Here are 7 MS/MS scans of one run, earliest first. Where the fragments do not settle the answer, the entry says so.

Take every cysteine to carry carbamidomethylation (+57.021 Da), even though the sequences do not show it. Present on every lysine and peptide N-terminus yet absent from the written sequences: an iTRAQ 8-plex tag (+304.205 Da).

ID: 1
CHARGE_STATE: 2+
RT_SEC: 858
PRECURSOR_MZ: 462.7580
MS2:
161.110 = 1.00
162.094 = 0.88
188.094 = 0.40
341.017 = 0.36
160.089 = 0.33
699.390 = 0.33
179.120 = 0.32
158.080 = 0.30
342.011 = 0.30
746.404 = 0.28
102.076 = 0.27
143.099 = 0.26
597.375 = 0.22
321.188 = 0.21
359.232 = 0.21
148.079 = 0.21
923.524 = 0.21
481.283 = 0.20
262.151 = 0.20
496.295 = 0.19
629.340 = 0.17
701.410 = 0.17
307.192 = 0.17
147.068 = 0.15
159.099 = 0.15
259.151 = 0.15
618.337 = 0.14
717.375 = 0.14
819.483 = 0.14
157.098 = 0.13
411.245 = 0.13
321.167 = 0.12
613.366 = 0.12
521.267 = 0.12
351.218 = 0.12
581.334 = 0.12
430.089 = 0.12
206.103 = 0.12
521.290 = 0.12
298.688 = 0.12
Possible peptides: no peptide assigned

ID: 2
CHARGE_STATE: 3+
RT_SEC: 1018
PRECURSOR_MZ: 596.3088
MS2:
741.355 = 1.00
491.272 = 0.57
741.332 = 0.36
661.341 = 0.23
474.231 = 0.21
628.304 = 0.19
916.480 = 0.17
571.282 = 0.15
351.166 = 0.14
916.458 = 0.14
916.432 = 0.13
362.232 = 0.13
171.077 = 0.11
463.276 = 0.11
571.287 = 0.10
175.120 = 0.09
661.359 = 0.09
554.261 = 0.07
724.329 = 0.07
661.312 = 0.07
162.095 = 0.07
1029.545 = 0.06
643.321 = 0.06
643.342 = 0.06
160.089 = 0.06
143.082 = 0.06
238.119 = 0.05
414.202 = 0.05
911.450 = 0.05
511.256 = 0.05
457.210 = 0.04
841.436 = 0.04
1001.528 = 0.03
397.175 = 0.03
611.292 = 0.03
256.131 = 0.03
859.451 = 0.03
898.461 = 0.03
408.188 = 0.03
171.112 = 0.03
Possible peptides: no reliable match

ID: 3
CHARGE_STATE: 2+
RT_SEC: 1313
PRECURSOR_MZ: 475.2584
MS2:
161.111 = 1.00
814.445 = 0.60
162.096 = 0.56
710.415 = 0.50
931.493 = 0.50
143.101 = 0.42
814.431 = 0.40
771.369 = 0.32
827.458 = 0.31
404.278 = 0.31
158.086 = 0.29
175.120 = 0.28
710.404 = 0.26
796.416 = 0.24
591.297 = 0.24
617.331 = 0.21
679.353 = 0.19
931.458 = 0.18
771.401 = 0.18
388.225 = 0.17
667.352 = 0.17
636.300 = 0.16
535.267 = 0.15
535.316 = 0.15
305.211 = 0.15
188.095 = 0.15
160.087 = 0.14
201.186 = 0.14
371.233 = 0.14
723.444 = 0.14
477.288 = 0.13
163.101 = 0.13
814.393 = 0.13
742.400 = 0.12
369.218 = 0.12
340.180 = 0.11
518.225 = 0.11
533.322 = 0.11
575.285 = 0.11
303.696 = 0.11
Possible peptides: unassigned

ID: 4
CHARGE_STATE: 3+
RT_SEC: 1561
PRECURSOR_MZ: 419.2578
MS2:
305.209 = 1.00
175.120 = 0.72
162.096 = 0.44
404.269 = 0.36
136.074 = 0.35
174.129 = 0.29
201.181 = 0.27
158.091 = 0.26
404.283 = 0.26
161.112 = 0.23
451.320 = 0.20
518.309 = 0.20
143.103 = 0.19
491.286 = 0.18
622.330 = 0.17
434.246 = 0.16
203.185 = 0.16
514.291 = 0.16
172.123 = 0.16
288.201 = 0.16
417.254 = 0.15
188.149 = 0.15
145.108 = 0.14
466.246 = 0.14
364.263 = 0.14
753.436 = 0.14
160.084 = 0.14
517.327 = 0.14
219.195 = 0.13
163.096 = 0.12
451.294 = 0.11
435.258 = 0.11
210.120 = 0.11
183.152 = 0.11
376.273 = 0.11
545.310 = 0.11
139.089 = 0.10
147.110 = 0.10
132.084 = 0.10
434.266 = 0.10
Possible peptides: unassigned

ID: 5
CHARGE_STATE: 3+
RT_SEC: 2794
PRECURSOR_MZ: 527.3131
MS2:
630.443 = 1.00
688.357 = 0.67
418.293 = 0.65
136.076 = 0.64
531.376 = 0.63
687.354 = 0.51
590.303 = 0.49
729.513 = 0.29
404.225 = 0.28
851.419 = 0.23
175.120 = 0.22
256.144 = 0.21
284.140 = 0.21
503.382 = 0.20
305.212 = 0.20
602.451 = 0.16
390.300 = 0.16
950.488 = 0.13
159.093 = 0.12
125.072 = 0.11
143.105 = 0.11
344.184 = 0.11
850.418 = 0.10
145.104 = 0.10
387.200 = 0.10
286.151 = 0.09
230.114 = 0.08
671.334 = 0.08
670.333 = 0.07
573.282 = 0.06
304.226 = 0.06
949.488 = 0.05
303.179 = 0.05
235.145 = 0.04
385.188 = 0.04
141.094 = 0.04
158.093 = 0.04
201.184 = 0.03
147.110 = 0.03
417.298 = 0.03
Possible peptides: unassigned

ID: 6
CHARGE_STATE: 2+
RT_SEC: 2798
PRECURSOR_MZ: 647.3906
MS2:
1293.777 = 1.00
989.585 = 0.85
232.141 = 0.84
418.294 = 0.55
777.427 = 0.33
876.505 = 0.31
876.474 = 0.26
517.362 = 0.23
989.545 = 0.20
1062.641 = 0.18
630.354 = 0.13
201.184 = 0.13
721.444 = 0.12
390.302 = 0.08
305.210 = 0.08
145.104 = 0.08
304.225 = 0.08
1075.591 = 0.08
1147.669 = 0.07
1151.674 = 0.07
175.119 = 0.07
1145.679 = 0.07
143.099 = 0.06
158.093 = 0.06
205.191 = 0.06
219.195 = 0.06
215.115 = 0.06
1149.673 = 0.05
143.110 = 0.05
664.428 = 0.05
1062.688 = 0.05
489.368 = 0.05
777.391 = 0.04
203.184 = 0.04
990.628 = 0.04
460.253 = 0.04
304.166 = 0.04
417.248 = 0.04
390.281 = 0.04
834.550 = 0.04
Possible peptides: not identified

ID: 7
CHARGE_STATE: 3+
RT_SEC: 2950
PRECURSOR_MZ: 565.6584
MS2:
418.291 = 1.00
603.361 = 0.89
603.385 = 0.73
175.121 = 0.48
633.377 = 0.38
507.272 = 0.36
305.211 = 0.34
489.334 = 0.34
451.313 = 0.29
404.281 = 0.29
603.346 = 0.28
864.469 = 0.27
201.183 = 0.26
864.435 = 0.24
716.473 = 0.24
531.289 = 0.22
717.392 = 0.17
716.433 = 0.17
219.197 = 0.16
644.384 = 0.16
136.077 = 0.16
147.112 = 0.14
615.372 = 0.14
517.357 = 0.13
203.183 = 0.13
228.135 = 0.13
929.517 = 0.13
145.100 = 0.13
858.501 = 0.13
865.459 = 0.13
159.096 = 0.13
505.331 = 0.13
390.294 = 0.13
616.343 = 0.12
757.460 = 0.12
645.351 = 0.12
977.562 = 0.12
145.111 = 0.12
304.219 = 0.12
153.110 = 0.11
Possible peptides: unidentified

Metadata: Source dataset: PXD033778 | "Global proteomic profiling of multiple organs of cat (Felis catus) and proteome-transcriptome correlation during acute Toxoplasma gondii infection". The sample material stems from Felis catus. Proteins were digested with trypsin. Recorded on TripleTOF 5600.